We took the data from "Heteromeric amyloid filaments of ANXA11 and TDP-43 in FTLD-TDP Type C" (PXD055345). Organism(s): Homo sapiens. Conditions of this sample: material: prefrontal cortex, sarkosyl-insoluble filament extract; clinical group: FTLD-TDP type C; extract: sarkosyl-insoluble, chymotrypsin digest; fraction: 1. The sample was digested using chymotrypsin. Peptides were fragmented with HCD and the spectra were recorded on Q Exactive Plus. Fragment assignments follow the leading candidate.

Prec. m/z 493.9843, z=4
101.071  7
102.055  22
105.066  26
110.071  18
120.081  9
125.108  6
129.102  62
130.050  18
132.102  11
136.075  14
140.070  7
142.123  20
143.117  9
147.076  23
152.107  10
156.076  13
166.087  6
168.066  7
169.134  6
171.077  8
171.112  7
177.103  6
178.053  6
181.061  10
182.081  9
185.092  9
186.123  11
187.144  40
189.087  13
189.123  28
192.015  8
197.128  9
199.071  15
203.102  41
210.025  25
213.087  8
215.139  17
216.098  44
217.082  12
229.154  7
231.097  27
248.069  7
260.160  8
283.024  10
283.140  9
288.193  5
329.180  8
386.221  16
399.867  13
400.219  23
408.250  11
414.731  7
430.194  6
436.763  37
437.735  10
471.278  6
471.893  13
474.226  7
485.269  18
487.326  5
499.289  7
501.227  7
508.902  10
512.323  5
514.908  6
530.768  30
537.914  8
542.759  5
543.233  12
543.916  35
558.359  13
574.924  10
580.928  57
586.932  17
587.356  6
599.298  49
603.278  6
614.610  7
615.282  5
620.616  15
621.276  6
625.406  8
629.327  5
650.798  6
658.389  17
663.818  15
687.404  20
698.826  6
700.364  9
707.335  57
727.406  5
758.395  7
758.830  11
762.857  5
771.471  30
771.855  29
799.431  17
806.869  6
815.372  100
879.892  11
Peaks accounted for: immonium E (102.055), immonium H (110.071), y1+ (132.102), a2+ (187.144), b2-H2O+ (197.128), b2+ (215.139), y10+++ (399.867), y7++ (437.735), y12+++ (471.893), y13+++ (514.908), y9++ (530.768), y14+++ (543.916), y15+++ (586.932), y10++ (599.298), b16+++ (614.610), y16+++ (620.616), y11++ (663.818), y12-NH3++ (698.826), y12++ (707.335), y13-H2O++ (762.857), y13++ (771.855), y14++ (815.372), y15++ (879.892)
Call: LTESESEHGERVNGRC(cam)L
Match confidence: firm, 99%
Mods: carbamidomethylation on C16
Monoisotopic mass: 1971.9069 Da
Mass error: +0.6 ppm
Share of listed intensity explained: 34%
Species: Homo sapiens
Order taken from the database: G9-E10, R11-C16
Probable co-eluting peptide: DGKEAKAVGL [z=2] - y2+ (189.123), y3+ (288.193), b4+ (430.194), y5+ (487.326), b5+ (501.227), y6+ (558.359), b6+ (629.327), y7+ (687.404), b7+ (700.364), b8+ (799.431)